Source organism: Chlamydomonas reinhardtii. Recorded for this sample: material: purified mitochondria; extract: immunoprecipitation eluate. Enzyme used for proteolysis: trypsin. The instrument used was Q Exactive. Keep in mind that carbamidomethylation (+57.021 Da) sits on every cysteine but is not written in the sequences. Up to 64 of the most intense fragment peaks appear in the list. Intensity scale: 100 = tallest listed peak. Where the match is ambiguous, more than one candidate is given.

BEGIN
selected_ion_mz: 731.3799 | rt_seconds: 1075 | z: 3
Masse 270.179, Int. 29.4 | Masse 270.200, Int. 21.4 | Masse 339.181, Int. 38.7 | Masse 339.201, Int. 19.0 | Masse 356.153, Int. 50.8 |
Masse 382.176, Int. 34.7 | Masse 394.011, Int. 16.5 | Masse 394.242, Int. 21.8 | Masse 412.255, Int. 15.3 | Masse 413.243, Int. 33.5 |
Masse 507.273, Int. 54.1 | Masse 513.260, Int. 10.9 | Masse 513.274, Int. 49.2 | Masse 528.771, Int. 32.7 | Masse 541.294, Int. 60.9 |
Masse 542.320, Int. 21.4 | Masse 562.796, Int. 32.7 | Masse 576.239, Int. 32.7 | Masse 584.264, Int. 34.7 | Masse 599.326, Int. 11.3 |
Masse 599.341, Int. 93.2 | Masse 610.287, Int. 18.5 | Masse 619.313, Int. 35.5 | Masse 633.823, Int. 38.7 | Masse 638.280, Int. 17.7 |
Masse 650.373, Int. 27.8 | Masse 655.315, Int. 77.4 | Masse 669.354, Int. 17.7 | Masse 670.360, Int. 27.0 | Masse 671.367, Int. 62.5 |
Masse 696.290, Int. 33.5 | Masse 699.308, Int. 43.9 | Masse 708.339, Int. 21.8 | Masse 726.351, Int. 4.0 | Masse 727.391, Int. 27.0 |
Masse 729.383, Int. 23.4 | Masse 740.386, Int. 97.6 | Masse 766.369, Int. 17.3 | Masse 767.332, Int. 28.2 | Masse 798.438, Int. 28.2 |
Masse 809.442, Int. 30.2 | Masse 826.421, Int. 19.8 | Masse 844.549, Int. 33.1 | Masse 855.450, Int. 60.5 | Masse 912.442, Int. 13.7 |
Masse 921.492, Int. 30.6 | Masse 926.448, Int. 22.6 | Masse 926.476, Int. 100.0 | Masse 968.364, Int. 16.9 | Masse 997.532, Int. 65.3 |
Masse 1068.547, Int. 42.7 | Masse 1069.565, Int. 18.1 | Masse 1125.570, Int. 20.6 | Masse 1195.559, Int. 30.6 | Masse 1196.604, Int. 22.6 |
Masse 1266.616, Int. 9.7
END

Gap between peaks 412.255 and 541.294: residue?
gap=129.039; residue=glutamate (E); residue mass=129.043

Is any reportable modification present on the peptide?
No reportable modification.

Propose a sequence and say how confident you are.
{"LVAGAEAGAQQQAAAGAGAGAGAAPR": "99%"}

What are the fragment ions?
926.476 → y12
740.386 → b9
997.532 → y13
541.294 → b6
855.450 → y11
1068.547 → y14
670.360 → y8
727.391 → y9
926.448 → y22++
1196.604 → y15
394.242 → b5-H2O
826.421 → y20++
669.354 → b8
412.255 → b5
599.326 → y7

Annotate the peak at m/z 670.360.
The peak at m/z 670.360 belongs to y8, i.e. the last 8 residues (AGAGAAPR), charge 1+.